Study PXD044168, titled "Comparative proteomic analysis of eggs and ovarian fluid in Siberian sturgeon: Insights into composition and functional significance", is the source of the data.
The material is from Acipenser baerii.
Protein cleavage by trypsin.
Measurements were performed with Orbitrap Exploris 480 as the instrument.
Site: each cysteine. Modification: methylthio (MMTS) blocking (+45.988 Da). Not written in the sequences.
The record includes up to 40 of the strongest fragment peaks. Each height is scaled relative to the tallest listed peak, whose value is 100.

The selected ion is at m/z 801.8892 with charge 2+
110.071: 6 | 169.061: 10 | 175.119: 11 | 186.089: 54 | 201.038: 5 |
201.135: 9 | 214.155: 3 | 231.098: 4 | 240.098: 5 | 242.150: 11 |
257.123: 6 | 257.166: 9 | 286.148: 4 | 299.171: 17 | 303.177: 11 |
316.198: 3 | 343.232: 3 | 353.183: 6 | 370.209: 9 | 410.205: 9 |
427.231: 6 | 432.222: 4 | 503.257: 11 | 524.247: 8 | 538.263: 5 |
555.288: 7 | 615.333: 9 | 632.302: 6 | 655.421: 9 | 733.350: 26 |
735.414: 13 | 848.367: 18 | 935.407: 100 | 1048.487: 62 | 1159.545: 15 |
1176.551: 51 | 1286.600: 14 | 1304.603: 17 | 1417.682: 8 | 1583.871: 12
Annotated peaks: {"169.06": "b2-NH3", "175.12": "y1", "186.09": "b2", "214.16": "QL-CO internal", "231.10": "TE internal", "242.15": "QL internal", "257.12": "QQ internal", "286.15": "y2-NH3", "299.17": "b3", "303.18": "y2", "370.21": "QLQ internal", "410.21": "b4-NH3", "427.23": "b4", "432.22": "y3", "503.26": "y4", "538.26": "b5-NH3", "555.29": "b5", "632.30": "y5", "733.35": "y6", "848.37": "y7", "935.41": "y8", "1048.49": "y9", "1176.55": "y10", "1286.60": "y11-H2O", "1304.60": "y11", "1417.68": "y12"}
Rank 1: GQLQQISDTEAEQR
Match confidence: 0.99
Calculated mass: 1601.7645 Da
Precursor mass error: -0.4 ppm
Residues whose order the peaks leave open: G1-Q2